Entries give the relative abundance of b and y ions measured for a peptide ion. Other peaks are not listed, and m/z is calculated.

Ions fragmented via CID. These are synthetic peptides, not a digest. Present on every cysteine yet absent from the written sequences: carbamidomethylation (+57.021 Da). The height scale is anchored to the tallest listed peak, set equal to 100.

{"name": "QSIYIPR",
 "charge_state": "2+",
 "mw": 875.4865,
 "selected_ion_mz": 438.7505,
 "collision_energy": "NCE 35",
 "ms2": {"175.119": [4, "y1"], "216.098": [5, "b2"], "272.172": [100, "y2"], "274.663": [2, "y4++"], "329.182": [6, "b3"], "331.205": [7, "y5++"], "385.256": [42, "y3"], "492.245": [1, "b4"], "548.319": [31, "y4"], "605.329": [1, "b5"], "661.403": [10, "y5"], "748.435": [1, "y6"]}}

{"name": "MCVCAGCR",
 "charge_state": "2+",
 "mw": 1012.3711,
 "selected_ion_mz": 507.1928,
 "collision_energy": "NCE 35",
 "ms2": {"175.119": [10, "y1"], "232.108": [1, "y4++"], "292.078": [48, "b2"], "312.123": [1, "y5++"], "335.150": [4, "y2"], "361.657": [11, "y6++"], "391.147": [29, "b3"], "392.171": [85, "y3"], "441.673": [33, "y7++"], "463.208": [34, "y4"], "551.177": [11, "b4"], "622.215": [13, "b5"], "623.239": [84, "y5"], "679.236": [3, "b6"], "722.307": [100, "y6"], "839.267": [6, "b7"], "882.338": [15, "y7"]}}

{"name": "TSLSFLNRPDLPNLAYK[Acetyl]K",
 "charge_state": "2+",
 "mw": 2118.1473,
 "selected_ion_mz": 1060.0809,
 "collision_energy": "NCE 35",
 "ms2": {"317.218": [9, "y2"], "480.282": [13, "y3"], "508.780": [1, "b9++"], "536.271": [1, "b5"], "551.319": [10, "y4"], "552.308": [3, "y9++"], "649.356": [2, "b6"], "664.403": [6, "y5"], "678.885": [2, "y11++"], "728.383": [1, "b13++"], "735.907": [2, "y12++"], "763.398": [1, "b7"], "778.446": [5, "y6"], "784.925": [5, "b14++"], "792.449": [2, "y13++"], "820.444": [4, "b15++"], "865.983": [3, "y14++"], "875.499": [45, "y7"], "901.975": [3, "b16++"], "909.499": [8, "y15++"], "919.500": [27, "b8"], "966.041": [8, "y16++"], "987.028": [7, "b17++"], "988.583": [84, "y8"], "1009.557": [1, "y17++"], "1016.552": [10, "b9"], "1103.609": [1, "y9"], "1131.579": [100, "b10"], "1200.662": [24, "y10"], "1244.663": [48, "b11"], "1341.716": [3, "b12"], "1356.763": [6, "y11"], "1455.759": [10, "b13"], "1470.806": [6, "y12"], "1568.843": [20, "b14"], "1583.890": [5, "y13"], "1639.880": [22, "b15"], "1730.959": [1, "y14"], "1802.944": [20, "b16"], "1973.049": [2, "b17"]}}

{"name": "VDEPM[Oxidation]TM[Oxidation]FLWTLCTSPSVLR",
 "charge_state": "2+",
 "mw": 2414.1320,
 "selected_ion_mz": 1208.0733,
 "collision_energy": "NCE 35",
 "ms2": {"474.303": [1, "y4"], "571.356": [31, "y5"], "588.233": [1, "b5"], "658.388": [27, "y6"], "660.342": [2, "y11++"], "689.281": [2, "b6"], "759.436": [17, "y7"], "836.316": [6, "b7"], "919.467": [61, "y8"], "983.385": [6, "b8"], "987.978": [2, "y16++"], "1032.551": [37, "y9"], "1036.504": [100, "y17++"], "1096.469": [17, "b9"], "1101.026": [7, "y18++"], "1133.598": [66, "y10"], "1158.539": [3, "y19++"], "1282.548": [21, "b10"], "1319.678": [61, "y11"], "1383.596": [5, "b11"], "1432.762": [18, "y12"], "1496.680": [11, "b12"], "1579.830": [17, "y13"], "1656.711": [5, "b13"], "1726.865": [3, "y14"], "1757.758": [4, "b14"], "1827.913": [11, "y15"], "1844.790": [6, "b15"]}}

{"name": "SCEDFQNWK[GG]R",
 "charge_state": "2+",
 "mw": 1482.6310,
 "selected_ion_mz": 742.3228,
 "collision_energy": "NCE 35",
 "ms2": {"248.070": [15, "b2"], "377.113": [11, "b3"], "417.257": [49, "y2"], "423.222": [1, "y5++"], "492.139": [24, "b4"], "496.757": [4, "y6++"], "554.270": [3, "y7++"], "603.336": [56, "y3"], "618.791": [19, "y8++"], "639.208": [23, "b5"], "655.267": [1, "b9++"], "698.807": [10, "y9++"], "717.379": [100, "y4"], "767.266": [13, "b6"], "845.438": [66, "y5"], "881.309": [10, "b7"], "992.506": [52, "y6"], "1067.389": [14, "b8"], "1107.533": [45, "y7"], "1236.576": [36, "y8"], "1309.527": [27, "b9"]}}

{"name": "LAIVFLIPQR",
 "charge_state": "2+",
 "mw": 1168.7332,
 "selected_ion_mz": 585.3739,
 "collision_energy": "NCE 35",
 "ms2": {"185.128": [3, "b2"], "298.213": [12, "b3"], "397.281": [17, "b4"], "400.230": [100, "y3"], "493.313": [10, "y8++"], "513.314": [68, "y4"], "528.832": [5, "y9++"], "544.349": [22, "b5"], "626.398": [25, "y5"], "657.433": [58, "b6"], "770.517": [80, "b7"], "773.467": [49, "y6"], "872.535": [19, "y7"], "985.619": [3, "y8"], "995.629": [2, "b9"]}}

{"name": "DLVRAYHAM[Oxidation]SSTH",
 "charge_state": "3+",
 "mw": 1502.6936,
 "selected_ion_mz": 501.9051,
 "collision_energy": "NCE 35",
 "ms2": {"156.077": [13, "y1"], "229.118": [2, "b2"], "257.124": [2, "y2"], "325.134": [6, "y6++"], "344.156": [4, "y3"], "393.664": [8, "y7++"], "428.227": [44, "b7++"], "431.188": [15, "y4"], "463.746": [100, "b8++"], "475.195": [19, "y8++"], "484.288": [19, "b4"], "510.714": [2, "y9++"], "537.263": [21, "b9++"], "555.325": [4, "b5"], "578.224": [13, "y5"], "580.779": [13, "b10++"], "588.764": [6, "y10++"], "624.296": [12, "b11++"], "638.299": [17, "y11++"], "649.261": [23, "y6"], "674.819": [13, "b12++"], "718.388": [25, "b6"], "855.447": [15, "b7"], "926.484": [4, "b8"]}}

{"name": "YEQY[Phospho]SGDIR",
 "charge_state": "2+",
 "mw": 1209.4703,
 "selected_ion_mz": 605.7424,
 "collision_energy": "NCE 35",
 "ms2": {"175.119": [3, "y1"], "288.203": [100, "y2"], "293.113": [35, "b2"], "403.230": [6, "y3"], "421.172": [15, "b3"], "460.251": [96, "y4"], "524.211": [9, "y8++"], "547.283": [41, "y5"], "664.201": [24, "b4"], "751.233": [5, "b5"], "790.313": [69, "y6"], "808.255": [2, "b6"], "918.372": [46, "y7"], "923.282": [73, "b7"], "1036.366": [7, "b8"], "1047.414": [1, "y8"]}}

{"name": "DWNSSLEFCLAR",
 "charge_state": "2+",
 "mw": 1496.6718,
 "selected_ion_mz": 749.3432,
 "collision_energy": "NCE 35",
 "ms2": {"246.156": [10, "y2"], "302.114": [21, "b2"], "359.240": [13, "y3"], "398.195": [2, "y6++"], "416.156": [10, "b3"], "503.188": [18, "b4"], "519.271": [62, "y4"], "590.221": [22, "b5"], "598.790": [14, "y10++"], "666.339": [86, "y5"], "691.830": [4, "y11++"], "703.305": [22, "b6"], "795.382": [100, "y6"], "832.347": [32, "b7"], "908.466": [65, "y7"], "979.416": [26, "b8"], "995.498": [53, "y8"], "1082.530": [49, "y9"], "1139.446": [10, "b9"], "1196.573": [46, "y10"], "1252.530": [18, "b10"], "1323.567": [19, "b11"]}}

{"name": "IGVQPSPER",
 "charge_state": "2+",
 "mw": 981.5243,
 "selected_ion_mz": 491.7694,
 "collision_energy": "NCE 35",
 "ms2": {"171.113": [2, "b2"], "175.119": [1, "y1"], "270.181": [11, "b3"], "357.182": [6, "y6++"], "398.240": [39, "b4"], "401.214": [4, "y3"], "406.717": [6, "y7++"], "582.325": [1, "b6"], "585.299": [100, "y5"], "713.358": [16, "y6"], "808.420": [1, "b8"], "869.448": [4, "y8"]}}

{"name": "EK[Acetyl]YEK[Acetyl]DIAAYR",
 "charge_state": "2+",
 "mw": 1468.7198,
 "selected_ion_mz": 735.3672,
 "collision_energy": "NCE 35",
 "ms2": {"300.155": [9, "b2"], "338.182": [49, "y2"], "409.219": [72, "y3"], "463.219": [18, "b3"], "480.257": [100, "y4"], "504.261": [2, "y8++"], "585.793": [29, "y9++"], "592.261": [4, "b4"], "593.341": [23, "y5"], "670.846": [3, "y10++"], "708.367": [62, "y6"], "762.367": [6, "b5"], "877.394": [6, "b6"], "878.473": [45, "y7"], "990.478": [13, "b7"], "1007.516": [40, "y8"], "1061.515": [14, "b8"], "1132.552": [14, "b9"], "1170.579": [59, "y9"], "1295.615": [10, "b10"]}}

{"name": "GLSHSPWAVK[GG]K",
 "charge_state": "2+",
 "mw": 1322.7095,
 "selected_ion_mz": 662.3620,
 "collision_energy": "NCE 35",
 "ms2": {"258.145": [1, "b3"], "389.251": [30, "y2"], "395.204": [10, "b4"], "418.706": [1, "b8++"], "465.264": [3, "y7++"], "468.240": [1, "b9++"], "482.236": [39, "b5"], "488.319": [11, "y3"], "533.793": [29, "y8++"], "559.356": [15, "y4"], "577.309": [31, "y9++"], "579.289": [2, "b6"], "589.309": [14, "b10++"], "633.851": [40, "y10++"], "745.436": [4, "y5"], "765.368": [7, "b7"], "836.405": [9, "b8"], "842.488": [100, "y6"], "929.520": [50, "y7"], "935.473": [31, "b9"], "1066.579": [3, "y8"], "1153.611": [2, "y9"], "1177.611": [12, "b10"]}}